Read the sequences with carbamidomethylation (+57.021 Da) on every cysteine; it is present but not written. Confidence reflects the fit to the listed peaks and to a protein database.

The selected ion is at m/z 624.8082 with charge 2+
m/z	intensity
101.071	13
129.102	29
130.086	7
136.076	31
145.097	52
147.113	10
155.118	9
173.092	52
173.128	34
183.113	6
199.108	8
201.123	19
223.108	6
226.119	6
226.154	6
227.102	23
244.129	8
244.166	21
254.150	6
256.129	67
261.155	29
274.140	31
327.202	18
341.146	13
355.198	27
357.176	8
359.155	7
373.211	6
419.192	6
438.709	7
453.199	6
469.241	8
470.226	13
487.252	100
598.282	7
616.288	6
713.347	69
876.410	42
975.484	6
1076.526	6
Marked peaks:
y1 +K: 147.11
y2 +N: 261.16
y4 +PQ(deam): 487.25
y5 +E: 616.29
y6 +P: 713.35
y6++: 357.18
y7 +Y: 876.41
y7++: 438.71
y8 +V: 975.48
y9 +T: 1076.53
b2 +TA: 173.09
b3 +T: 274.14
b4 +V: 373.21
y1-H2O: 129.10
y1-NH3: 130.09
y2-NH3: 244.13
y4-H2O: 469.24
y4-NH3: 470.23
y5-H2O: 598.28
b3-H2O: 256.13
b4-H2O: 355.20
a2: 145.10
int(TV-CO): 173.13
int(TV-H2O): 183.11
int(PE-CO): 199.11
int(TV): 201.12
int(PE): 227.10
int(PQ(deam)N): 341.15
int(PEPQ(deam)): 453.20
Imm-Y: 136.08
What it could be:
1) TATVYPEPQ(deam)NK	strong, 90%
2) TATVYPEPQN(deam)K	very weak, 10%
Backbone bonds with an ion: 8 of 10
Protein: NADP-dependent malic enzyme (ME1, P48163)
Species: Homo sapiens
Observed mass: 1247.602 Da
Residues whose order the peaks leave open: T1-A2, P8-Q9

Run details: Biological source: Homo sapiens. Sample details: run type: fraction series; material: post-mortem brain tissue; clinical group: dementia; fraction: ERLIC fraction 06. The proteins were cleaved with trypsin. The fragments were produced by HCD.